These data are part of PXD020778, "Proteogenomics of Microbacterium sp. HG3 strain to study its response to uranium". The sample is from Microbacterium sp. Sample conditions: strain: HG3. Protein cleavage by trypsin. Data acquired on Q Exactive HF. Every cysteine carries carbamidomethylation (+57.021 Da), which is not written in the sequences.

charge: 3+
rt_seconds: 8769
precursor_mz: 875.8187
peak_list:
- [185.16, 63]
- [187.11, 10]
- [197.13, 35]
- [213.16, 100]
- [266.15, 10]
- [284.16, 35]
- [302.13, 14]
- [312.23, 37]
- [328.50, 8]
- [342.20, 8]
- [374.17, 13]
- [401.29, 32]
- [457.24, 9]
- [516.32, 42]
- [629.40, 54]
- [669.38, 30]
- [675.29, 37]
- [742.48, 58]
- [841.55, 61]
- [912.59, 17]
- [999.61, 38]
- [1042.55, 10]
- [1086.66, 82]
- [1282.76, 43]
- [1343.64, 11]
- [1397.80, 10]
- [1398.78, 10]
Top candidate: VLVLDEPFESVDPVSSAVILDILR
Conf.: secure, 99%
Also possible: nothing close
Modifications: none
Chemical formula: C120H197N27O38
Theoretical neutral mass: 2624.4313 Da
Matched intensity: 96%
Backbone bonds with an ion: 14 of 23
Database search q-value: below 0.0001
Stretches of unproven order: V1-L2, L4-E6, P7-E9, S10-V11, P13-V14, I22-R24
Annotation: [(185.16, "a(2)"), (187.11, "int SV"), (197.13, "int PV"), (213.16, "b(2)"), (266.15, "int PVS-H2O"), (284.16, "int PVS"), (302.13, "int SVD"), (312.23, "b(3)"), (342.20, "int ILD"), (374.17, "int EPF"), (401.29, "y(3)"), (516.32, "y(4)"), (629.40, "y(5)"), (669.38, "b(6)"), (675.29, "int PFESVD"), (742.48, "y(6)"), (841.55, "y(7)"), (912.59, "y(8)"), (999.61, "y(9)"), (1042.55, "b(9)"), (1086.66, "y(10)"), (1282.76, "y(12)"), (1397.80, "y(13)")]